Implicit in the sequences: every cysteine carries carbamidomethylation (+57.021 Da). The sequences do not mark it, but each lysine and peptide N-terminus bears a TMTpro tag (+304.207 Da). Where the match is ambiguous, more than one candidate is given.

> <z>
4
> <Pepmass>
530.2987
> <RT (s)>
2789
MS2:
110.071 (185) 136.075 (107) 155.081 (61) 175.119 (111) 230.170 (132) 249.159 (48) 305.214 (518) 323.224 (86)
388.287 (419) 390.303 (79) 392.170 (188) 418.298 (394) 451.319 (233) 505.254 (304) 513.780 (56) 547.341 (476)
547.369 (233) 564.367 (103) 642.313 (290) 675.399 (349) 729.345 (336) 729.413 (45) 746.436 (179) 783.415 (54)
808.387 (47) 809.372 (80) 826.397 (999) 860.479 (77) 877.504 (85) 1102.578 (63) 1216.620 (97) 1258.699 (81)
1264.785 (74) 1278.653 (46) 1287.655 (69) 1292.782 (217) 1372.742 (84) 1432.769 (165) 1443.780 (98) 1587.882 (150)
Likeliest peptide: LEQANKPSHLCGR - 99%
PTMs: only the fixed ones
Formula: C78[13C]14H154N24[15N]4O26S
Monoisotopic mass: 2117.1661 Da
Precursor mass error: -0.2 ppm
Matched intensity: 70%
Backbone bonds with an ion: 11 of 12
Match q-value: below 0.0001
Source protein: E3 ubiquitin-protein ligase UBR2 (Ubr2, Q6WKZ8)
Location: 89-101
Taxon: Mus musculus
Observed mass: 2117.166 Da
Order not fixed by the main ion series: C11-G12
Fragment matches: 110.071 imm(H) | 175.119 y_1 | 305.214 cleaved tag | 390.303 a_1 | 392.170 y_3 | 418.298 b_1 | 505.254 y_4 | 547.341 b_2 | 642.313 y_5 | 675.399 b_3 | 729.345 y_6 | 729.413 b_4-NH3 | 746.436 b_4 | 808.387 y_7-H2O | 809.372 y_7-NH3 | 826.397 y_7 | 860.479 b_5 | 1258.699 y_8 | 1264.785 a_6 | 1292.782 b_6 | 1372.742 y_9 | 1443.780 y_10

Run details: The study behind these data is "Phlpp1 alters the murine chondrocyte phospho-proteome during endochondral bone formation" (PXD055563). Sample source (organism): Mus musculus. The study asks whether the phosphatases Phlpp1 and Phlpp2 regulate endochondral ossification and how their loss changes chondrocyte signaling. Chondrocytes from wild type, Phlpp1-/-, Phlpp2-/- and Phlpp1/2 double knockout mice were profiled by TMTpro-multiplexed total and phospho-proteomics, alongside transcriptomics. Conditions of this sample: material: chondrocytes; extract: total protein (unenriched); fraction: 09. The digestion used trypsin. The spectra were recorded on Orbitrap Fusion Lumos.